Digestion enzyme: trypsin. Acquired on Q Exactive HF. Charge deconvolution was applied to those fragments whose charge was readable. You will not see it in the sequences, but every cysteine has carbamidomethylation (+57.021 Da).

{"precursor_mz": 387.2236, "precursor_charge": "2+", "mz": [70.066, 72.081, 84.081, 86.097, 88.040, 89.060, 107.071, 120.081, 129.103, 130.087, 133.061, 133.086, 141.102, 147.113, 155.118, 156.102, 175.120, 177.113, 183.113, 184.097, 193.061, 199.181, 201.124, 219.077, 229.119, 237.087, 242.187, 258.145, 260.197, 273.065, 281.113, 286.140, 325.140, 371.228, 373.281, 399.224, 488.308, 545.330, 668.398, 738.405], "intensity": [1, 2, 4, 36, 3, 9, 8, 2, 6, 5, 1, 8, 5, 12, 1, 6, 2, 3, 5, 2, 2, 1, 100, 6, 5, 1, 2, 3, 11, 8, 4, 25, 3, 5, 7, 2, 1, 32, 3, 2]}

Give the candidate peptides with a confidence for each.
DIGDLLK
Confidence in the match: very high, 99%
Lower-ranked matches: nothing close

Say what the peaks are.
a2 at 201.12; immonium L/I at 86.10; y5 at 545.33; b3 at 286.14; y1 at 147.11; y2 at 260.20; y3 at 373.28; y1-H2O at 129.10; b2 at 229.12; y1-NH3 at 130.09; immonium K-NH3 at 84.08; a1 at 88.04; a3 at 258.15; internal IGDL at 399.22; y2-H2O at 242.19; y4 at 488.31

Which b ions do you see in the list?
b2 and b3.

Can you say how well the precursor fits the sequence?
m/z calculated: 387.2238. Resulting error: -0.5 ppm.

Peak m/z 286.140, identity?
Peak at m/z 286.140, assigned b3: the first 3 residues (DIG), charge 1+.

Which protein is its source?
Alpha-1,4 glucan phosphorylase (SMACR_09126, A0A8S8ZGG3), residues 690 to 696.